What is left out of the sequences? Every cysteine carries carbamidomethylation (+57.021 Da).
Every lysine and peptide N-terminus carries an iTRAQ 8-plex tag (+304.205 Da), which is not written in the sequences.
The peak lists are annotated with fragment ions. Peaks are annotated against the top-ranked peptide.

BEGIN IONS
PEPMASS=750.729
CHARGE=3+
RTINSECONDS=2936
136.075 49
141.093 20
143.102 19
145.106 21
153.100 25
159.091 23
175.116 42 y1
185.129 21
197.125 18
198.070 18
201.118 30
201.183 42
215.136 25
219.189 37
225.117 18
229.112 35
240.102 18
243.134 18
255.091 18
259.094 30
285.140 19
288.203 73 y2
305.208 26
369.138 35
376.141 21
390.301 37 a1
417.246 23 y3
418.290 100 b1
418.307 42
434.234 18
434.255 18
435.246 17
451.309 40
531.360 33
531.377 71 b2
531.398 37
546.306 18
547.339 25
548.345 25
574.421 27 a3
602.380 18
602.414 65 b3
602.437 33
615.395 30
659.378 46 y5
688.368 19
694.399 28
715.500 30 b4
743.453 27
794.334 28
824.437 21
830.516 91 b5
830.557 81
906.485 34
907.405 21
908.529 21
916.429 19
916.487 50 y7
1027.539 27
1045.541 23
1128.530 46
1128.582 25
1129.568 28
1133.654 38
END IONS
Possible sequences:
  LLALDPMM[Oxidation]EQEIEEIR 55%
  LLALDPM[Oxidation]MEQEIEEIR 40%
The site of the modification is ambiguous.
Taxon: Felis catus; Observed mass: 2249.165 Da

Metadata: Origin (species): Felis catus. Sample conditions: time: 7 days post-infection. Proteins were cut into peptides with trypsin. The instrument was TripleTOF 5600.